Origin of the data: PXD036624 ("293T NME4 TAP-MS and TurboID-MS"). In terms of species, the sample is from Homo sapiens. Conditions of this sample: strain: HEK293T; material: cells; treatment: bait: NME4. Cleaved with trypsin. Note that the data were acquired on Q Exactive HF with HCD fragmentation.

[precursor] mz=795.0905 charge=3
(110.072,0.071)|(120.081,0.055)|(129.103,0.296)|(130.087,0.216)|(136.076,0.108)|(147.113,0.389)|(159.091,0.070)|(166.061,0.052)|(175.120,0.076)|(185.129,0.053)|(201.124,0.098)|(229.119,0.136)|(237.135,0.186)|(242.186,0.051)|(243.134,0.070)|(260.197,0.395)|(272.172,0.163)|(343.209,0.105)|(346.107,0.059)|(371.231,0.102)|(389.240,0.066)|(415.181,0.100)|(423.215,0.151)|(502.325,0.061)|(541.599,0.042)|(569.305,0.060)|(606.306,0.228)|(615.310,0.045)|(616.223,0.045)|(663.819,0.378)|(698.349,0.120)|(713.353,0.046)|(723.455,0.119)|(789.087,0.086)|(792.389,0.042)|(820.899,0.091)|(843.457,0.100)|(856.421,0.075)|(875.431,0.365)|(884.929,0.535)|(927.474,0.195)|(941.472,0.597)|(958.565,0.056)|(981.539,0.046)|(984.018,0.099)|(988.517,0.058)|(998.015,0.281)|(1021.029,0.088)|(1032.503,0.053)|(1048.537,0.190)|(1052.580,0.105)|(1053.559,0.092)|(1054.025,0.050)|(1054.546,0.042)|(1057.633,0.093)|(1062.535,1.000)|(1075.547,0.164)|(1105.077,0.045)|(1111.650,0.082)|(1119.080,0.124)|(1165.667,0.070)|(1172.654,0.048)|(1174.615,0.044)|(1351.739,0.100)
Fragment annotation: y1-18 at 129.103 | y1-17 at 130.087 | y1 at 147.113 | y2-18 at 242.186 | int(EL) at 243.134 | y2 at 260.197 | b3 at 343.209 | y3-18 at 371.231 | y3 at 389.240 | y4 at 502.325 | b5 at 569.305 | b10^2+ at 606.306 | b11^2+ at 663.819 | b6 at 698.349 | b12^2+ at 713.353 | precursor-18^3+ at 789.087 | b14^2+ at 792.389 | b15^2+ at 820.899 | y16^2+ at 843.457 | b16^2+ at 856.421 | b17^2+ at 884.929 | b18^2+ at 941.472 | y10 at 958.565 | b19^2+ at 998.015 | y19^2+ at 1021.029 | b20-17^2+ at 1054.025 | y11 at 1057.633 | b20^2+ at 1062.535 | b21^2+ at 1119.080 | y12 at 1172.654
First choice: VSRPEELREDDVGTGAGLLEIK
Conf.: near certain
Modifications: none
Precursor mass error: +4.4 ppm
Bonds covered: 14 of 21
Protein match: T-complex protein 1 subunit gamma (CCT3, P49368)
Protein positions: 332-353
Organism: Homo sapiens
Specificity: one end was not made by the enzyme